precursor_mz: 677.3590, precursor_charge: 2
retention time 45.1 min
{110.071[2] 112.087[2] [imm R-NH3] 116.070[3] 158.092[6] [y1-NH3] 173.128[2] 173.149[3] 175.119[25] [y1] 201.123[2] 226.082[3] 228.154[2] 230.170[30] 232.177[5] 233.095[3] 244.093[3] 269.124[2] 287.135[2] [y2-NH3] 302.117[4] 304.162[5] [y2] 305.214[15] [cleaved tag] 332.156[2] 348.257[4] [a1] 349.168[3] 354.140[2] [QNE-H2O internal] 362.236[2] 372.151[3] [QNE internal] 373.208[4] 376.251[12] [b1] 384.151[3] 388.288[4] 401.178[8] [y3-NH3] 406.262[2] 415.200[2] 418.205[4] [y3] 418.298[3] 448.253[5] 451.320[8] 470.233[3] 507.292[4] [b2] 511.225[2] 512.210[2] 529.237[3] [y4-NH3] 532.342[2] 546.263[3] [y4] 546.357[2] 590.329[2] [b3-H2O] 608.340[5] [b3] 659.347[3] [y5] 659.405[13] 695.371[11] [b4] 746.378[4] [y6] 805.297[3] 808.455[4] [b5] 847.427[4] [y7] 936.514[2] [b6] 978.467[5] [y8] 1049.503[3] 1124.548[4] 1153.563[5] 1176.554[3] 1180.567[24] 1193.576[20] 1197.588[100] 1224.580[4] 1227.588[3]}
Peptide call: [+304.2071]-AMTSLQNER (very strong, 99%)
Modifications: a TMTpro tag on the N-terminus
Theoretical neutral mass: 1352.7043 Da
Mass error: -0.6 ppm
Explained intensity: 32%
Backbone bonds with an ion: 8 of 8
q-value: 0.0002
Source protein: Golgb1 protein (Golgb1, B2RWW2)
Stretches of unproven order: none

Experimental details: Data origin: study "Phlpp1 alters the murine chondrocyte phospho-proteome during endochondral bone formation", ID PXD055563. This sample is of Mus musculus origin. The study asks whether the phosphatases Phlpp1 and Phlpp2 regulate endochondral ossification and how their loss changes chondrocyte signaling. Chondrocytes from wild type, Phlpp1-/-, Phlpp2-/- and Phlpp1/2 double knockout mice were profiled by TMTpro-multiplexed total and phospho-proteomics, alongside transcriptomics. The sample: material: chondrocytes; extract: total protein (unenriched); fraction: 01. Cleavage enzyme: trypsin. Acquisition was done on Orbitrap Fusion Lumos.